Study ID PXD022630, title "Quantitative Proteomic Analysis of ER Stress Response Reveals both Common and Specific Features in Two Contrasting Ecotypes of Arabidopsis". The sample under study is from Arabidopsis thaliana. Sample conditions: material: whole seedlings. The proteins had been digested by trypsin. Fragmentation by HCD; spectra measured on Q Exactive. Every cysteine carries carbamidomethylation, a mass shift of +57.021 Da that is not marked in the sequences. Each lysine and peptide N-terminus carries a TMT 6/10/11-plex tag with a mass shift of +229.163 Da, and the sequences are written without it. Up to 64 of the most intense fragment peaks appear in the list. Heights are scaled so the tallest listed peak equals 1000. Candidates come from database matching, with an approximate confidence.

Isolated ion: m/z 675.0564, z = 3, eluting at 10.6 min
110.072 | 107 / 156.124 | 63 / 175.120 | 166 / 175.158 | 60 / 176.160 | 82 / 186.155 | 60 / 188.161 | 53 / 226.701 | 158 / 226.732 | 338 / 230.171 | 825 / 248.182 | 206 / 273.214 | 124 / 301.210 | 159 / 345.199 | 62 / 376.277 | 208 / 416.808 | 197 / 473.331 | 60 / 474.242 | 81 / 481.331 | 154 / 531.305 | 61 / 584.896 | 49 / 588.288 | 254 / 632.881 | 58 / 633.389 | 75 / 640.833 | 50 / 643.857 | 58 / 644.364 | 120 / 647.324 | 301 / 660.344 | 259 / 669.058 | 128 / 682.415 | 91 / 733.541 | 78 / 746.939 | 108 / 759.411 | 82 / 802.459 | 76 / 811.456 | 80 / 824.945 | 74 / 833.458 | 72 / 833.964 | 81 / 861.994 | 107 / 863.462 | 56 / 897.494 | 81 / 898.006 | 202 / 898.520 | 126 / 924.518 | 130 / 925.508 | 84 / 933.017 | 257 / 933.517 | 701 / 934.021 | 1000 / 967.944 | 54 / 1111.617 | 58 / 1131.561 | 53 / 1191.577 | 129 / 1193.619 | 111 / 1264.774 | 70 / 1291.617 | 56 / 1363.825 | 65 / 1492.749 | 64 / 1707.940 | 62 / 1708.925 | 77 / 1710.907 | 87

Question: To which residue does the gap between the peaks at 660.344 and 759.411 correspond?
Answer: The gap amounts to 99.067; the matching residue is valine (V) at residue mass 99.068.

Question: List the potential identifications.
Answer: ATEEVSSEEVKK
Match confidence: good, 90%

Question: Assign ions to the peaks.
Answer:
* 376.277 = y1
* 733.541 = y2
* 416.808 = y3++
* 481.331 = y4++
* 1264.774 = y7
* 632.881 = y7++
* 1363.825 = y8
* 682.415 = y8++
* 746.939 = y9++
* 811.456 = y10++
* 861.994 = y11++
* 301.210 = b1
* 531.305 = b3
* 660.344 = b4
* 759.411 = b5
* 1191.577 = b9
* 802.459 = y10-H2O++
* 273.214 = a1
* 669.058 = precursor-H2O+++
* 230.171 = whole tag
* 633.389 = y7++ iso1